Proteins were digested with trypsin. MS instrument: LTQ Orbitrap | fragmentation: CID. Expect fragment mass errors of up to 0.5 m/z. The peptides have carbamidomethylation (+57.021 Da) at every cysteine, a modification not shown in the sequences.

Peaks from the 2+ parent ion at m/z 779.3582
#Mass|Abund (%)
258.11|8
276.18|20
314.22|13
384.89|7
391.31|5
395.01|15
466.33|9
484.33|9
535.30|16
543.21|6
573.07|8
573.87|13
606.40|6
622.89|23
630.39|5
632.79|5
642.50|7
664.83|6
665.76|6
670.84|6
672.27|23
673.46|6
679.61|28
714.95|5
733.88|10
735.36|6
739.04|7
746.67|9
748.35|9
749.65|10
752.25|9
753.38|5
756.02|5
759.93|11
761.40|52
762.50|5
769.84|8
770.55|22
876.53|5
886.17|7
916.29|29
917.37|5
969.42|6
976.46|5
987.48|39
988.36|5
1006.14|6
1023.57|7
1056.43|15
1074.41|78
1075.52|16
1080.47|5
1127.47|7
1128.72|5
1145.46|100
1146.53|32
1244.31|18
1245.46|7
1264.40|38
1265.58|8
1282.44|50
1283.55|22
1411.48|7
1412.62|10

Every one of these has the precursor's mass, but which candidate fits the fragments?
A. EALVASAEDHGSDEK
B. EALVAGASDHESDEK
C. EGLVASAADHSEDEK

A

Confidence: very high
What each peak is:
y11: 1145.46
y10: 1074.41
b13: 1282.44
y9: 987.48
b13-H2O: 1264.40
y11 M+1: 1146.53
y8: 916.29
y13++: 679.61
y6: 672.27
y12++: 622.89
b13 M+1: 1283.55
prec-H2O++: 770.55
y2: 276.18
y12: 1244.31
y10 M+1: 1075.52
y5: 535.30
y10-H2O: 1056.43
b3: 314.22
b5-H2O: 466.33
b5: 484.33
b13-H2O M+1: 1265.58
y2-H2O: 258.11
y12 M+1: 1245.46
b14: 1411.48
b10: 1023.57
y11-H2O: 1127.47
b7: 642.50
y6 M+1: 673.46
y9-H2O: 969.42
a6: 543.21
y3: 391.31
y9 M+1: 988.36
b11: 1080.47
y14++: 714.95
y8 M+1: 917.37